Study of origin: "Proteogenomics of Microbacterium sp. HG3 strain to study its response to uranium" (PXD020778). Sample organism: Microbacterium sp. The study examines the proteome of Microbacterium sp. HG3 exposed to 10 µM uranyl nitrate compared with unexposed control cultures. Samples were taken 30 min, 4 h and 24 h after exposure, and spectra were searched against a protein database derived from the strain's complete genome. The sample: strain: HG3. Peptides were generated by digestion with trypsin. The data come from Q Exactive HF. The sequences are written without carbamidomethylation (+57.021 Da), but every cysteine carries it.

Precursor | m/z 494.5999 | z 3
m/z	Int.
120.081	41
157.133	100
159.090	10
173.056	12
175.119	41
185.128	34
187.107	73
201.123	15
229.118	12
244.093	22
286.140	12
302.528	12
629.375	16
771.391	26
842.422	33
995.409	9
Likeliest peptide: ALLDGAVASWVSHR
Assignment confidence: 90%
PTMs: none | Molecular formula: C66H104N20O19 | Monoisotopic mass: 1480.7787 Da | Precursor error: -0.5 ppm | Measured neutral mass: 1480.778 Da
Peak annotations: 157.133 [a2] | 187.107 [internal VS] | 175.119 [y1] | 185.128 [b2] | 842.422 [y7] | 771.391 [y6] | 244.093 [internal DGA] | 201.123 [internal LD-CO] | 173.056 [internal DG] | 286.140 [internal LDG] | 229.118 [internal LD] | 159.090 [imm W]